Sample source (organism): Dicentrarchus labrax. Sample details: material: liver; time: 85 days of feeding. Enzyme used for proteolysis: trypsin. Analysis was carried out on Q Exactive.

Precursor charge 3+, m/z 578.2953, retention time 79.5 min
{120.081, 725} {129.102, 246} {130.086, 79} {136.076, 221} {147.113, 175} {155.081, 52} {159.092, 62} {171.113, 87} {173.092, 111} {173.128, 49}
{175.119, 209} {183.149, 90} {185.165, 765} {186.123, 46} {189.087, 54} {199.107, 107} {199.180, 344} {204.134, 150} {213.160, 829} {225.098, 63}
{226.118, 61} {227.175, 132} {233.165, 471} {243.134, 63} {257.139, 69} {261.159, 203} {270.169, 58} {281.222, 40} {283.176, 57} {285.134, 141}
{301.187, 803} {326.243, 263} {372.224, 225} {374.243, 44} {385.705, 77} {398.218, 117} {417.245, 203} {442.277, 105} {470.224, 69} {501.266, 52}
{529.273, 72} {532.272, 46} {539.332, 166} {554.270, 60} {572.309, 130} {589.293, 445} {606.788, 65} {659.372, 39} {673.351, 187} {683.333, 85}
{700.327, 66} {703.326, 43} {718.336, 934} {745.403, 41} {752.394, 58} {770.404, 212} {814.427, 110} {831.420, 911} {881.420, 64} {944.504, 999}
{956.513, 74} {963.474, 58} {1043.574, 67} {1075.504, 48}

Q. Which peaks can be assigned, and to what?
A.
120.081: imm(F)
129.102: y1-H2O
130.086: y1-NH3
147.113: y1
186.123: y2-H2O
204.134: y2
226.118: int(APG)
233.165: a2
261.159: b2
283.176: y3-H2O
301.187: y3
372.224: y4
374.243: b3
385.705: y8²⁺
398.218: int(IFH)
470.224: int(PTAEA)
501.266: y5
572.309: y6
606.788: y12²⁺
673.351: y7
745.403: b6
752.394: y8-H2O
770.404: y8
814.427: b7-H2O
963.474: b8
1075.504: y11

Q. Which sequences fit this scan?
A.
1) LFIFHSSMPTAEAPGK	secure

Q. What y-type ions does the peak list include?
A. y1, y2, y3, y4, y5, y6, y7, y8, y11 and y12.

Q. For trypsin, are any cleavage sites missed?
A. Missed sites: 0.

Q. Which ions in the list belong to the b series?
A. b2, b3, b6 and b8.

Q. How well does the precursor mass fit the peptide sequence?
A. The mass error is -0.8 ppm, as the calculated m/z is 578.2958.